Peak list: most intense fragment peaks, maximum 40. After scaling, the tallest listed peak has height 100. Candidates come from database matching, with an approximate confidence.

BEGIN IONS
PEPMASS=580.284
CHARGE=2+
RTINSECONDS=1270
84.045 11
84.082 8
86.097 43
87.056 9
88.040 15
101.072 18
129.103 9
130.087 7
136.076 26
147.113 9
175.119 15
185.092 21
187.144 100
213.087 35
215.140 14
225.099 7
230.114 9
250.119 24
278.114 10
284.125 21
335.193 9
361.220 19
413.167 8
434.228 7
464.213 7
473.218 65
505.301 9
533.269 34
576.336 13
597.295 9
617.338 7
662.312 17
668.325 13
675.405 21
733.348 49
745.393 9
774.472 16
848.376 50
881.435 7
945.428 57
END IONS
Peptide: TLPDAEGDVSR
Reliability: 99%
Modified residues: none; Theoretical neutral mass: 1158.5517 Da; Share of listed intensity explained: 69%; Cleavages seen: 7 of 10; Stretches of unproven order: T1-L2, G7-D8, V9-S10
Peaks accounted for: 84.05 E-H2O immonium, 86.10 L/I immonium, 88.04 D immonium, 175.12 y1, 185.09 internal-PD-CO, 187.14 a2, 213.09 internal-PD, 215.14 b2, 284.13 internal-PDA, 361.22 y3, 413.17 internal-PDAE, 464.21 y9-H2O 2+, 473.22 y9 2+, 533.27 y5, 662.31 y6, 733.35 y7, 848.38 y8, 945.43 y9

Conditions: The protease used was trypsin. Fragmentation used: HCD.